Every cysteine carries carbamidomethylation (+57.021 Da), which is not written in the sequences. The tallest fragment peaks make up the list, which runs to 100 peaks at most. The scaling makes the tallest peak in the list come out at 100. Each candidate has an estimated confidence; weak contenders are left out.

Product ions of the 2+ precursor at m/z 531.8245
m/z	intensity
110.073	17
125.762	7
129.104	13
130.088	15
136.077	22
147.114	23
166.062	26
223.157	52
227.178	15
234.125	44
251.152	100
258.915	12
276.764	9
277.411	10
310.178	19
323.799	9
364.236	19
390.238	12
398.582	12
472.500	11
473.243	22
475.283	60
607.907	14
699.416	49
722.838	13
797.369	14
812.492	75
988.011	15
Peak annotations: 147.114 = y1 | 310.178 = y2 | 473.243 = y3 | 699.416 = y5 | 812.492 = y6 | 475.283 = y7++ | 251.152 = b2 | 364.236 = b3 | 129.104 = y1-H2O | 130.088 = y1-NH3 | 223.157 = a2 | 227.178 = IL internal | 110.073 = immonium H | 136.077 = immonium Y
Likeliest peptide: IHILLYYK
P(correct): 0.99
Also possible: none found
PTMs: none | Calculated monoisotopic mass: 1061.6274 Da | Bond coverage: 6 of 7

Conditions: organism=Homo sapiens. For these spectra the fragmentation method was HCD.